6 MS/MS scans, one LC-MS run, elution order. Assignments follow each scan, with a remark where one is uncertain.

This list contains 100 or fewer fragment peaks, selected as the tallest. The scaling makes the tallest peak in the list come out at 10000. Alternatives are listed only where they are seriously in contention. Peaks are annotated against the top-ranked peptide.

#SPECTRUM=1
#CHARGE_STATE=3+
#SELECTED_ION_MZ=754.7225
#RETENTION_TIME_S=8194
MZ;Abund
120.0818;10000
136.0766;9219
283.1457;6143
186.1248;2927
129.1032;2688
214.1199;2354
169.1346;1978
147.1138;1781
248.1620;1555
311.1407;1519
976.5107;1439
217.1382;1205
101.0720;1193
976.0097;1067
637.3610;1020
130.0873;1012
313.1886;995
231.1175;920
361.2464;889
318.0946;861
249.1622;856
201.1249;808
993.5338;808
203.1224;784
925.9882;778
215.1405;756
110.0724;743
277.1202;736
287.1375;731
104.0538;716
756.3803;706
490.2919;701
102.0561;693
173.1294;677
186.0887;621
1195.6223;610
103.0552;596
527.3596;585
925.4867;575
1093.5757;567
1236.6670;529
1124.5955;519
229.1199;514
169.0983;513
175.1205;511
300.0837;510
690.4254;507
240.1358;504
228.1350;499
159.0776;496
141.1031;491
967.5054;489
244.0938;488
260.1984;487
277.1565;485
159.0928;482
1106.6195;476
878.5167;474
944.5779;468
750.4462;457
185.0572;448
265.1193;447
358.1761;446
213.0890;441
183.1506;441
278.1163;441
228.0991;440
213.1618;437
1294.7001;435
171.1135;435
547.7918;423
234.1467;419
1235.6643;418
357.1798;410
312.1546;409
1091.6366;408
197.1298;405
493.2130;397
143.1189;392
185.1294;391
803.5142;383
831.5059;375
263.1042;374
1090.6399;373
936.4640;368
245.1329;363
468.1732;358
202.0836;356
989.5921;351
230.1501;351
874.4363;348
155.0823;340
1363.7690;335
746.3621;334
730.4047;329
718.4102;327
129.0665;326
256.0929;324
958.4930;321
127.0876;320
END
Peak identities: 147.1138 = y1 +K, 248.1620 = y2 +T, 361.2464 = y3 +L, 490.2919 = y4 +E, 637.3610 = y5 +F, 750.4462 = y6 +I, 878.5167 = y7 +Q, 993.5338 = y8 +D, 1106.6195 = y9 +I, 1235.6643 = y10 +E, 1363.7690 = y11 +K, 925.4867 = y16^2+, 976.0097 = y17^2+ +T, 311.1407 = b2 +FY, 129.1032 = y1-H2O, 130.0873 = y1-NH3, 230.1501 = y2-H2O, 976.5107 = y8-NH3, 967.5054 = y17-NH3^2+, 283.1457 = a2, 159.0776 = internal-TG, 186.0887 = internal-GQ, 197.1298 = internal-LT-H2O, 201.1249 = internal-ID-CO, 215.1405 = internal-LT, 229.1199 = internal-ID, 244.0938 = internal-DQ, 265.1193 = internal-YT, 277.1202 = internal-FE, 287.1375 = internal-TGQ, 357.1798 = internal-IDQ, 358.1761 = internal-TGQA, 101.0720 = imm. Q, 102.0561 = imm. E, 120.0818 = imm. F, 136.0766 = imm. Y, 925.9882 = y16^2+ 13C, 1236.6670 = y10 13C
Assignment: FYTGQATEKEIDQIFELTK selected as M+1
Assignment confidence: 99%
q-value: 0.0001 | Protein match: NADH dehydrogenase [ubiquinone] flavoprotein 1, mitochondrial (NDH51, Q59TD5) | Position in protein: 401-419 | Organism: Candida albicans | Order taken from the database: F1-Y2, G4-E8

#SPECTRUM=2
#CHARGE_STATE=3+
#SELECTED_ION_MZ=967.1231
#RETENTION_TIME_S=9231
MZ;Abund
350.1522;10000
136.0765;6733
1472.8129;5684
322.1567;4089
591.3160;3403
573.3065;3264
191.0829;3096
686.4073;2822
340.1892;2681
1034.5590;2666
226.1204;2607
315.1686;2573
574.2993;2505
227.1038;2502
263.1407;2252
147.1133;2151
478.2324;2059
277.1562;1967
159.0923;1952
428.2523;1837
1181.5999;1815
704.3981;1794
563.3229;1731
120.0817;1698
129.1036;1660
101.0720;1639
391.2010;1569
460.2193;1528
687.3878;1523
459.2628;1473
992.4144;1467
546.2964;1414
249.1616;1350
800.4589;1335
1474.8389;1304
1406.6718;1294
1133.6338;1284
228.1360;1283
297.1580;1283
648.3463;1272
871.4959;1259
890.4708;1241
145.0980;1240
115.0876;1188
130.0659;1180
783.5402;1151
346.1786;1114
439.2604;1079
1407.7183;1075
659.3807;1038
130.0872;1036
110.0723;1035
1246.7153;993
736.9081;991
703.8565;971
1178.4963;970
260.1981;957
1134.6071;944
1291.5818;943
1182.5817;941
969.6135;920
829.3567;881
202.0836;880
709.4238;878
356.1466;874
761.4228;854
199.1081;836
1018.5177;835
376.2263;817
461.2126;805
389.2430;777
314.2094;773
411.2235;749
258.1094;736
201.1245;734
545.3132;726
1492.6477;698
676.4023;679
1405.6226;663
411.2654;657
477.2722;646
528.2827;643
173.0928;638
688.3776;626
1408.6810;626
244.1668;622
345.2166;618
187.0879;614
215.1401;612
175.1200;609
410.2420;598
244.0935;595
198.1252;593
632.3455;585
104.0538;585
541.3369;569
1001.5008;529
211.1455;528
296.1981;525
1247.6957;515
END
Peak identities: 147.1133 = y1 +K, 260.1981 = y2 +I, 389.2430 = y3 +E, 648.3463 = y5 +MQ, 761.4228 = y6 +L, 890.4708 = y7 +E, 1018.5177 = y8 +Q, 1181.5999 = y9 +Y, 703.8565 = y11^2+ +PQ, 173.0928 = b2 +TA, 829.3567 = b7, 992.4144 = b8 +Y, 1178.4963 = b9 +W, 1291.5818 = b10 +L, 1405.6226 = b11 +N, 1492.6477 = b12 +S, 129.1036 = y1-H2O, 130.0872 = y1-NH3, 1001.5008 = y8-NH3, 145.0980 = a2, 297.1580 = internal-LNS-H2O, 315.1686 = internal-LNS, 101.0720 = imm. Q, 104.0538 = imm. M, 110.0723 = imm. H, 120.0817 = imm. F, 136.0765 = imm. Y, 159.0923 = imm. W
Assignment: TAQDFEHYWLNSPQYQELMQEIK selected as M+1
Assignment confidence: 99%
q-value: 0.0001 | Protein match: ATP-binding cassette transporter (SNQ2, A0A1D8PQ95) | Position in protein: 421-443 | Organism: Candida albicans | Order taken from the database: T1-A2, Q3-H7, P13-Q14, M19-Q20

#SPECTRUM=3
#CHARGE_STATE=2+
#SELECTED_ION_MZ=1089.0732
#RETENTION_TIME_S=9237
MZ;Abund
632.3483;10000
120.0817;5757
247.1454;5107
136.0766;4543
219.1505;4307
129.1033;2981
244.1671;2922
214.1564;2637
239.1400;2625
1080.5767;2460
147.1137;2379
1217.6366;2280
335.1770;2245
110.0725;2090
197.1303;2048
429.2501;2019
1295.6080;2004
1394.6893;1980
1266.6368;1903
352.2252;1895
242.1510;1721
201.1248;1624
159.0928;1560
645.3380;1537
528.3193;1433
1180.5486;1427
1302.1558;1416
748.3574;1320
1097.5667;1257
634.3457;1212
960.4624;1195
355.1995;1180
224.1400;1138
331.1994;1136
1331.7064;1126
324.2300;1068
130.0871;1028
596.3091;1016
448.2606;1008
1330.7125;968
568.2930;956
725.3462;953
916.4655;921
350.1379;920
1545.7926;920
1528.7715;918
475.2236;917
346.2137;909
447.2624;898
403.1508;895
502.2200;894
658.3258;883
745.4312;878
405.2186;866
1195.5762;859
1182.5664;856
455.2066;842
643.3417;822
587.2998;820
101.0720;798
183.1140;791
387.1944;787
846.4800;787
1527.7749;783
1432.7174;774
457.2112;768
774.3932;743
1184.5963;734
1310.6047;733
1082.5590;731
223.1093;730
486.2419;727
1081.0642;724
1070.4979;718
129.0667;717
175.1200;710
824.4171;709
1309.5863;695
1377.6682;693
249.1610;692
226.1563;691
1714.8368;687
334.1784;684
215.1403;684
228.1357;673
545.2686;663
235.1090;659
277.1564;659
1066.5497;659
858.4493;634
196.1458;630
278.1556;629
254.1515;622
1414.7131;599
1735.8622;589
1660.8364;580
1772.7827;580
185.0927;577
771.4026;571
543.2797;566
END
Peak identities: 147.1137 = y1 +K, 278.1556 = y2 +M, 335.1770 = y3 +G, 448.2606 = y4 +L, 632.3483 = y6 +PS, 745.4312 = y7 +I, 846.4800 = y8 +T, 1080.5767 = y10 +SF, 1217.6366 = y11 +H, 1330.7125 = y12 +I, 916.4655 = y17^2+, 247.1454 = b2 +FV, 346.2137 = b3 +V, 447.2624 = b4 +T, 748.3574 = b7 +AN[+0.9840]D, 1097.5667 = b10 +VIH, 1184.5963 = b11 +S, 1432.7174 = b13 +FT, 1545.7926 = b14 +I, 129.1033 = y1-H2O, 130.0871 = y1-NH3, 429.2501 = b4-H2O, 1414.7131 = b13-H2O, 1527.7749 = b14-H2O, 1528.7715 = b14-NH3, 219.1505 = a2, 183.1140 = internal-VT-H2O, 185.0927 = internal-PS, 197.1303 = internal-TI-H2O, 201.1248 = internal-VT, 215.1403 = internal-TI, 235.1090 = internal-SF, 355.1995 = internal-PSLG, 403.1508 = internal-TAN[+0.9840]D, 486.2419 = internal-PSLGM, 110.0725 = imm. H, 120.0817 = imm. F, 1331.7064 = y12 13C
Assignment: FVVTAN[+0.9840]DVIHSFTIPSLGMK
Assignment confidence: 95%
Error: +3.7 ppm | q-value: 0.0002 | Protein match: Cytochrome c oxidase subunit 2 (COX2, Q9B8D8) | Position in protein: 166-185 | Organism: Candida albicans | Order taken from the database: F1-V2, A5-D7, P15-S16

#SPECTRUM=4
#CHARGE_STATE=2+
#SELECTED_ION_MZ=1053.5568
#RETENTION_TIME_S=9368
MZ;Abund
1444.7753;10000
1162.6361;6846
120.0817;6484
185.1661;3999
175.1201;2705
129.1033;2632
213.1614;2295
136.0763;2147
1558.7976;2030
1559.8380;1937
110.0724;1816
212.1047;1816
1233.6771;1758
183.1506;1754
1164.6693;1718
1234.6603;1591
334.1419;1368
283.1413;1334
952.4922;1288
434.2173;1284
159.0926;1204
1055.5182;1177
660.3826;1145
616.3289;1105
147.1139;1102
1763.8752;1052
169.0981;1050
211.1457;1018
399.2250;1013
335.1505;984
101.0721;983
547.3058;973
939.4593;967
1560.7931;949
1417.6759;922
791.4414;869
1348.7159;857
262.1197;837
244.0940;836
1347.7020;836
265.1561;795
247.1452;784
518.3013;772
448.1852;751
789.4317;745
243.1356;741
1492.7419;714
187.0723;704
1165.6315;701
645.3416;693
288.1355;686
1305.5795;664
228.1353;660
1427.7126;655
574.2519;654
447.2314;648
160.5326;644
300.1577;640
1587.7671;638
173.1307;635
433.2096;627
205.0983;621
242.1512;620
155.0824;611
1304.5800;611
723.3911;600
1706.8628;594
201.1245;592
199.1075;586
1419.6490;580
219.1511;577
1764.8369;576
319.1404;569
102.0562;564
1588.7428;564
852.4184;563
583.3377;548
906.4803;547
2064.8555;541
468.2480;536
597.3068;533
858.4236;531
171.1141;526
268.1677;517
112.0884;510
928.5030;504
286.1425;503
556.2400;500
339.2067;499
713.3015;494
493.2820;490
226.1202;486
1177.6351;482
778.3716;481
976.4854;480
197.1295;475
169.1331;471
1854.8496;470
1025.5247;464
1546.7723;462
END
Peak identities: 175.1201 = y1 +R, 335.1505 = y2 +C[+57.0215], 434.2173 = y3 +V, 547.3058 = y4 +L, 660.3826 = y5 +L, 789.4317 = y6 +E, 952.4922 = y7 +Y, 1162.6361 = y9 +PI, 1233.6771 = y10 +A, 1347.7020 = y11 +N, 1444.7753 = y12 +P, 1558.7976 = y13 +N, 213.1614 = b2 +VI, 399.2250 = b4 +EG, 1427.7126 = b13-NH3, 185.1661 = a2, 169.0981 = internal-AP, 183.1506 = internal-PI-CO, 187.0723 = internal-EG, 205.0983 = internal-GF, 211.1457 = internal-PI, 212.1047 = internal-NP, 243.1356 = internal-IE, 262.1197 = internal-FN, 283.1413 = internal-PNA, 300.1577 = internal-IEG, 319.1404 = internal-GFN, 334.1419 = internal-EGF, 448.1852 = internal-EGFN, 493.2820 = internal-PNAPI, 102.0562 = imm. E, 112.0884 = imm. R-NH3, 120.0817 = imm. F, 136.0763 = imm. Y, 1348.7159 = y11 13C
Assignment: VIEGFNPNAPIYELLVC[+57.0215]R selected as M+2
Assignment confidence: 98%
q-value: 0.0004 | Protein match: GTPase activating protein BUD2 (BUD2, Q5A506) | Position in protein: 174-191 | Organism: Candida albicans | Order taken from the database: V1-I2, E3-G4, P10-I11

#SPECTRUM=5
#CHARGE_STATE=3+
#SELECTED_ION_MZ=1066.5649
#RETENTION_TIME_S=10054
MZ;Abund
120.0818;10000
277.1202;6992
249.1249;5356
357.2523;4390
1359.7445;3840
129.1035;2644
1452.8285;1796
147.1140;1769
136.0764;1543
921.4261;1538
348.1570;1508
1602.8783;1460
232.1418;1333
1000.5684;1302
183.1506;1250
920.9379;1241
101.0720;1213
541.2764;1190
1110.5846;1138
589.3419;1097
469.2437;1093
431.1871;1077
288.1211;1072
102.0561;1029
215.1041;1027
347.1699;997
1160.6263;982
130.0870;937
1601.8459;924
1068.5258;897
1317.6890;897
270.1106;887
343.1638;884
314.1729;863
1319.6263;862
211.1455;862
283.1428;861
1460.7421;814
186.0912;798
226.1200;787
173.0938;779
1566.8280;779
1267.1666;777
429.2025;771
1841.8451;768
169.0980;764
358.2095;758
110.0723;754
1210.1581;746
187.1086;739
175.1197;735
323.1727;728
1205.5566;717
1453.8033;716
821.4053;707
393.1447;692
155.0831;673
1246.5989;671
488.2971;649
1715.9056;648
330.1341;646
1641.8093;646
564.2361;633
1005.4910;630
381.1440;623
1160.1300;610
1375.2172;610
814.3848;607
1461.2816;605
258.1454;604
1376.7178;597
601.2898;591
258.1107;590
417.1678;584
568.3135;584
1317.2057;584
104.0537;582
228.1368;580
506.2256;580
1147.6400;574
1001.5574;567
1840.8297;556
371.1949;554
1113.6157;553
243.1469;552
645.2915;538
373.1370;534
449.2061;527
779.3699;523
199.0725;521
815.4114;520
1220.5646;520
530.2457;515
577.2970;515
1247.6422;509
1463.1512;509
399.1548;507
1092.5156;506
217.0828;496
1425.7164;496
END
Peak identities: 147.1140 = y1 +K, 357.2523 = y3 +PL, 488.2971 = y4 +M, 589.3419 = y5 +T, 1359.7445 = y13, 1602.8783 = y15 +N[+0.9840]K, 1160.6263 = y21^2+, 1210.1581 = y22^2+ +V, 1317.2057 = y24^2+ +VD, 277.1202 = b2 +FE, 348.1570 = b3 +A, 449.2061 = b4 +T, 564.2361 = b5 +D, 129.1035 = y1-H2O, 130.0870 = y1-NH3, 645.2915 = b6-H2O, 249.1249 = a2, 155.0831 = internal-AT-H2O, 173.0938 = internal-AT, 183.1506 = internal-PL-CO, 187.1086 = internal-DV-CO, 199.0725 = internal-TD-H2O, 211.1455 = internal-PL, 215.1041 = internal-DV, 217.0828 = internal-TD, 228.1368 = internal-NL, 270.1106 = internal-ATD-H2O, 288.1211 = internal-ATD, 314.1729 = internal-VDV, 330.1341 = internal-DVD, 343.1638 = internal-DNL, 393.1447 = internal-YDN, 417.1678 = internal-EATD, 429.2025 = internal-DVDV, 506.2256 = internal-YDNL, 102.0561 = imm. E, 104.0537 = imm. M, 120.0818 = imm. F, 136.0764 = imm. Y
Assignment: FEATDVDVVYDNLIN[+0.9840]KPDFGGLAITMPLK selected as M+1
Assignment confidence: 75%
Alternatives: FEATDVDVVYDNLINKPDFGGLAITMPLK selected as M+2 - 10%; FEATDVDVVYDN[+0.9840]LINKPDFGGLAITMPLK selected as M+1 - 5%
Deamidation and a 13C precursor both add about 1 Da.
Protein match: Pentafunctional AROM polypeptide (ARO1, Q5AME2) | Position in protein: 1306-1334 | Organism: Candida albicans

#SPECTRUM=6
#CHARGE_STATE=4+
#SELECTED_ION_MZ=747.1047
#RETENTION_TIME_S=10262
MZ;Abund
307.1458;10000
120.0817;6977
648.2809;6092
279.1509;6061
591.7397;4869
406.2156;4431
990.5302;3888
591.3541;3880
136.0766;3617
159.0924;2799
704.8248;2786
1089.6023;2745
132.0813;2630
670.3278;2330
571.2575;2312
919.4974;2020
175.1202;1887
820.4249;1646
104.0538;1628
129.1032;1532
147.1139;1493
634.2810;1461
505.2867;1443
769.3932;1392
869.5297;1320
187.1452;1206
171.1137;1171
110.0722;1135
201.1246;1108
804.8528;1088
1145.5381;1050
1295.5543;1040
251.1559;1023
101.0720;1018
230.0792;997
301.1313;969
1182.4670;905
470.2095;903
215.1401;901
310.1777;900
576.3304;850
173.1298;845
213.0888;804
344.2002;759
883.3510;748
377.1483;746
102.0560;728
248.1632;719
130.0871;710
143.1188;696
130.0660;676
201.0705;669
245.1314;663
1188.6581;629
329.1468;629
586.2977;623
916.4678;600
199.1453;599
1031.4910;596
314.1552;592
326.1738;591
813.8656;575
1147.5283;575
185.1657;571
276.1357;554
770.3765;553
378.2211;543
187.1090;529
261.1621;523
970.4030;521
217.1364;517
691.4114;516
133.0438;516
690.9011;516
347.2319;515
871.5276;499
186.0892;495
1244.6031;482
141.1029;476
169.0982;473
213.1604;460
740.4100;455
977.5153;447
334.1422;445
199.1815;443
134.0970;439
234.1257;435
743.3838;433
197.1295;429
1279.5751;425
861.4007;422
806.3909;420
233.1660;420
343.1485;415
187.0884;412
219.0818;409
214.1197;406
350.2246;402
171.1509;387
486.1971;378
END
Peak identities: 147.1139 = y1 +K, 310.1777 = y2 +Y, 470.2095 = y3 +C[+57.0215], 571.2575 = y4 +T, 670.3278 = y5 +V, 769.3932 = y6 +V, 916.4678 = y7 +F, 1031.4910 = y8 +D, 1145.5381 = y9 +N, 1244.6031 = y10 +V, 301.1313 = b2 +YH, 883.3510 = b7, 1182.4670 = b10 +SPD, 591.7397 = b10^2+, 1295.5543 = b11 +L, 648.2809 = b11^2+, 704.8248 = b12^2+ +I, 813.8656 = b14^2+ +MS, 129.1032 = y1-H2O, 130.0871 = y1-NH3, 804.8528 = b14-H2O^2+, 861.4007 = b15-H2O^2+, 326.1738 = internal-PDL, 329.1468 = internal-VND, 377.1483 = internal-NDF, 102.0560 = imm. E, 104.0538 = imm. M, 110.0722 = imm. H, 120.0817 = imm. F, 133.0438 = imm. C(cam), 136.0766 = imm. Y
Assignment: YHNMHAESPDLIMSLVNDFVVTC[+57.0215]YK selected as M+2
Assignment confidence: 99%
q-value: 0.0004 | Protein match: AB hydrolase-1 domain-containing protein (CAALFM_C208390WA, Q59K70) | Position in protein: 332-356 | Organism: Candida albicans | Order taken from the database: Y1-H2, N3-E7, S8-D10, M13-S14

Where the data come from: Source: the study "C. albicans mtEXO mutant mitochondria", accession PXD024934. The sample was sourced from Candida albicans. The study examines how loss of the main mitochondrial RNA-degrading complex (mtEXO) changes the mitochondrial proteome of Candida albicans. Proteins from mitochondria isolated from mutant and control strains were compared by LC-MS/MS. Recorded for this sample: material: isolated mitochondria; extract: FASP trypsin digest. Cleavage enzyme: trypsin. Instrument and fragmentation method: LTQ Orbitrap Elite, HCD.